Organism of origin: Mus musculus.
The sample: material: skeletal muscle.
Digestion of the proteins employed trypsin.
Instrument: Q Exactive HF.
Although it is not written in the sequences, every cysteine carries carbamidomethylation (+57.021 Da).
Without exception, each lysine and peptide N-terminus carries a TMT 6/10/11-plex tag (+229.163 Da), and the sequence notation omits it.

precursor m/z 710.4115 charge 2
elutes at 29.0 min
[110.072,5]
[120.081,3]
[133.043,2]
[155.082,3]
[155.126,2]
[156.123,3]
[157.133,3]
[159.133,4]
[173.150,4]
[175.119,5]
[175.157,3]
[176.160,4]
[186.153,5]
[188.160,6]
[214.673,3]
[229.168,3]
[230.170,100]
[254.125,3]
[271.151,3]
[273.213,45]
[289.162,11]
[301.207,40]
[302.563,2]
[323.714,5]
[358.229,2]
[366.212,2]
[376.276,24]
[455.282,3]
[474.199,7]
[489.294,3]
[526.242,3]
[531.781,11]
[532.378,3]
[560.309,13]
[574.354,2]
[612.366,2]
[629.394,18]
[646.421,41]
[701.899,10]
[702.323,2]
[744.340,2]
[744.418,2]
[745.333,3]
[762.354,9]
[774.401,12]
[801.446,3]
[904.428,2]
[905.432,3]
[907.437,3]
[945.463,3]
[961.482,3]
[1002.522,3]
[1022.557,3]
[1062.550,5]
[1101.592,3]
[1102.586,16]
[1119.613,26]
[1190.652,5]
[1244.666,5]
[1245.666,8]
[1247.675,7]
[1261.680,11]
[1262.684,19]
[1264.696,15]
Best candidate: APGFGDNRK
Confidence in the match: 0.99
Modifications: only the fixed ones
Molecular formula: C57[13C]8H104N16[15N]2O17
Mass error: +3.4 ppm
Backbone bonds with an ion: 6 of 8
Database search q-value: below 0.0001
Species: Mus musculus
Precursor neutral mass: 1418.808 Da
Peak labels:
120.081 imm. F
155.082 int PG
230.170 tag ion
271.151 int NR
273.213 a1
301.207 b1
376.276 y1
455.282 b3
474.199 int PGFGD
532.378 y2
560.309 y8++
629.394 y3-NH3
646.421 y3
701.899 precursor-NH3++
744.418 y4-NH3
774.401 b6
801.446 y5-NH3
1022.557 y7
1101.592 y8-H2O
1102.586 y8-NH3
1119.613 y8